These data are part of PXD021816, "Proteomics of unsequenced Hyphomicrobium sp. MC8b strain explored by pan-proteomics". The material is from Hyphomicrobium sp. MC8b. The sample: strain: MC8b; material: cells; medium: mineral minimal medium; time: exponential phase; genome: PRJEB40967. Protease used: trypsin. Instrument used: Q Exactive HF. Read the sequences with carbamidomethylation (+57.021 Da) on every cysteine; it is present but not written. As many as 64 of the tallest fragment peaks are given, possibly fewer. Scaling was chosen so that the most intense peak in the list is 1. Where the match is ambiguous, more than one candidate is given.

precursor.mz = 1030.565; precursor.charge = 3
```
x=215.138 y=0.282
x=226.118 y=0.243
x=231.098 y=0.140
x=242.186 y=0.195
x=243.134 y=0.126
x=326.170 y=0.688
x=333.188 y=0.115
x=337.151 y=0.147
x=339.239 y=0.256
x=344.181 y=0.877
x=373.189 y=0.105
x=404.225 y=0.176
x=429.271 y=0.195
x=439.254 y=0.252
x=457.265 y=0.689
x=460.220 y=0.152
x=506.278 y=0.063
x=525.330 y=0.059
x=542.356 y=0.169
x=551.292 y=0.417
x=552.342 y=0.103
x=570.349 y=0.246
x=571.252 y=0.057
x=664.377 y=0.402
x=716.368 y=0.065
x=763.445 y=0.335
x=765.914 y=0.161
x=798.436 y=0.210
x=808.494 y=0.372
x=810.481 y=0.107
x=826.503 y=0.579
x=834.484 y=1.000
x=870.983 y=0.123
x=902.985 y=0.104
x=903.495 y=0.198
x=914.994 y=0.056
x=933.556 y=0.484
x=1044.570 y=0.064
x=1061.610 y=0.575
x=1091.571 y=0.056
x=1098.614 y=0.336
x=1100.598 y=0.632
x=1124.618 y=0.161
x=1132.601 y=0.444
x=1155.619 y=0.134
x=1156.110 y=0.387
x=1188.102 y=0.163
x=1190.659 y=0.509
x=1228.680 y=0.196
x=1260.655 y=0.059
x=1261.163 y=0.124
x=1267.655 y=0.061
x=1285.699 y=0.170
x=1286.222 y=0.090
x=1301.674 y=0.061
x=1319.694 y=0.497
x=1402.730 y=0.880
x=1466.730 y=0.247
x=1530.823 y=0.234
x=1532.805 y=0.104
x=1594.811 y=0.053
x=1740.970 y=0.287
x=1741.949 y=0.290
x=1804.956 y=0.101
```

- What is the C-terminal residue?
  R (arginine).

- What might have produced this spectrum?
  1. LTELLKQPQFSPLKM[Oxidation]EEQVAVIFAGTR [very high]

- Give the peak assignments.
  333.188 = y3 +GTR, 404.225 = y4 +A, 551.292 = y5 +F, 664.377 = y6 +I, 763.445 = y7 +V, 834.484 = y8 +A, 933.556 = y9 +V, 1061.610 = y10 +Q, 1190.659 = y11 +E, 1319.694 = y12 +E, 1466.730 = y13 +M[Oxidation], 1594.811 = y14 +K, 1804.956 = y16 +PL, 902.985 = y16 2+, 215.138 = b2 +LT, 344.181 = b3 +E, 457.265 = b4 +L, 570.349 = b5 +L, 826.503 = b7 +KQ, 1301.674 = y12-H2O, 1402.730 = y13-CH4SO, 1530.823 = y14-CH4SO, 1740.970 = y16-CH4SO, 870.983 = y16-CH4SO 2+, 1188.102 = y21-NH3 2+, 326.170 = b3-H2O, 439.254 = b4-H2O, 552.342 = b5-H2O, 808.494 = b7-H2O, 429.271 = a4, 542.356 = a5, 226.118 = internal QP, 231.098 = internal TE, 242.186 = internal LK, 243.134 = internal EL, 339.239 = internal PLK, 373.189 = internal PQF, 460.220 = internal PQFS

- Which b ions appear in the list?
  b2, b3, b4, b5 and b7.